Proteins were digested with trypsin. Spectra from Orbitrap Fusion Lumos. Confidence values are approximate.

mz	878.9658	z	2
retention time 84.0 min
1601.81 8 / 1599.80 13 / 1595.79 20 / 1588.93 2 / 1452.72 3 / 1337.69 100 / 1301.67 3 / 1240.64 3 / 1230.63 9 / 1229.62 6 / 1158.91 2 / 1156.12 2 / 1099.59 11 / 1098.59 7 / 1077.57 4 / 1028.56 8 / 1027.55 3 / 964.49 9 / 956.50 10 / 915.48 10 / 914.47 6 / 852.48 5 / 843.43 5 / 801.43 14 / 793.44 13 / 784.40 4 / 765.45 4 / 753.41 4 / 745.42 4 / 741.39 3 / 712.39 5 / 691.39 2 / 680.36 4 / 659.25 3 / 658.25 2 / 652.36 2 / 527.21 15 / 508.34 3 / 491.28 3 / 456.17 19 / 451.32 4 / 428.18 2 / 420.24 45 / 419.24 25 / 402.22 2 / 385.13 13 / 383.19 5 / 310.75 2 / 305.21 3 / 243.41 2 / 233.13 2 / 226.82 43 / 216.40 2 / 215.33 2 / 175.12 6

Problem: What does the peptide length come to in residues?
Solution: Residues: 12.

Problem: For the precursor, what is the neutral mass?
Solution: Using (m/z − 1.00728) × 2, the mass is 1755.917 Da.

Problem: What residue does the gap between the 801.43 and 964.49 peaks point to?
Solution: Observed 163.06, residue mass 163.06, matched to tyrosine (Y).

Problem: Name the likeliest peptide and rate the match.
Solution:
* [+304.2071]-DPYLYPGLDIMR (99%)

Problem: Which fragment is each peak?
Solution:
ion	m/z
y1	175.12
intact tag	305.21
int(PGLD)	383.19
y3-NH3	402.22
y3	419.24
b1	420.24
a3	652.36
b3	680.36
a4	765.45
y7-NH3	784.40
b4	793.44
y7	801.43
b5	956.50
y8	964.49
y9	1077.57
y10	1240.64
y11	1337.69

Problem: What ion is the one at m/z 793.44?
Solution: m/z 793.44, ion b4, the first 4 residues (DPYL), charge 1+.

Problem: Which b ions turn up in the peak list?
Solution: b1, b3, b4 and b5.

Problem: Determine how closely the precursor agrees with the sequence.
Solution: Theory gives m/z 878.9668; the error is then -1.1 ppm.